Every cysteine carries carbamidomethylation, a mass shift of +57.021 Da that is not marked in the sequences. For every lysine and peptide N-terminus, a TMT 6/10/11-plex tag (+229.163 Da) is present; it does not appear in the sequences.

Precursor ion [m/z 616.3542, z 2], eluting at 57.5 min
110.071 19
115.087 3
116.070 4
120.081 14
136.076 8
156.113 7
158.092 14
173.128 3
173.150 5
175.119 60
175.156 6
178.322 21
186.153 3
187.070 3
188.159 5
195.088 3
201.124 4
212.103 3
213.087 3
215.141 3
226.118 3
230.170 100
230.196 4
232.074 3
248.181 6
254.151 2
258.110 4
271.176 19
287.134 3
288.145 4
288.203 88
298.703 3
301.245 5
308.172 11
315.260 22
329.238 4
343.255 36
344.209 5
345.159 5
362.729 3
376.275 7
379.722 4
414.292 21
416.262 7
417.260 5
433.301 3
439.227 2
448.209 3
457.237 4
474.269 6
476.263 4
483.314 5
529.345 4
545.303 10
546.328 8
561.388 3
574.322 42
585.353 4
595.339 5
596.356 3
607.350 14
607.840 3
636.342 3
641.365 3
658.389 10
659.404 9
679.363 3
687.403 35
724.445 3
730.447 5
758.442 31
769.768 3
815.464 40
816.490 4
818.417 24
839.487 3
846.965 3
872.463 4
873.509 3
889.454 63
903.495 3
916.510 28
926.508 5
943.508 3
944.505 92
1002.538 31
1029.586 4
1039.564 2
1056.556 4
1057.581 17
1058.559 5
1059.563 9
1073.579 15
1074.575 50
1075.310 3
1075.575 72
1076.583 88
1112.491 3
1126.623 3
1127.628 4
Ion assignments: 175.119 [y1], 288.203 [y2], 474.269 [y4], 545.303 [y5], 658.389 [y6], 818.417 [y7], 889.454 [y8], 343.255 [b1], 414.292 [b2], 574.322 [b3], 687.403 [b4], 758.442 [b5], 815.464 [b6], 944.505 [b7], 1057.581 [b8], 158.092 [y1-NH3], 271.176 [y2-NH3], 457.237 [y4-NH3], 641.365 [y6-NH3], 315.260 [a1], 546.328 [a3], 730.447 [a5], 916.510 [a7], 607.350 [precursor-H2O++], 607.840 [precursor-NH3++], 187.070 [internal GE], 232.074 [internal AC], 258.110 [internal AGE], 345.159 [internal ACL], 230.170 [whole tag]
Leading candidate: LACLAGELR (prob. 99%)
Modified residues: only the fixed ones
Precursor mass error: -1.5 ppm
Cleavages seen: 8 of 8
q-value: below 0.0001
From protein: CD320 antigen (CD320, Q9NPF0)
Position in protein: 130-138
Organism: Homo sapiens

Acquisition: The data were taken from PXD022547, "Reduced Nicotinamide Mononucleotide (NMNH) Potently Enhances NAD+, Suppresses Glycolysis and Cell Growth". The sample comes from Homo sapiens. Sample conditions: material: cultured cells. The protein sample was treated with trypsin for digestion. The spectra come from Orbitrap Fusion Lumos, and fragmentation was by HCD.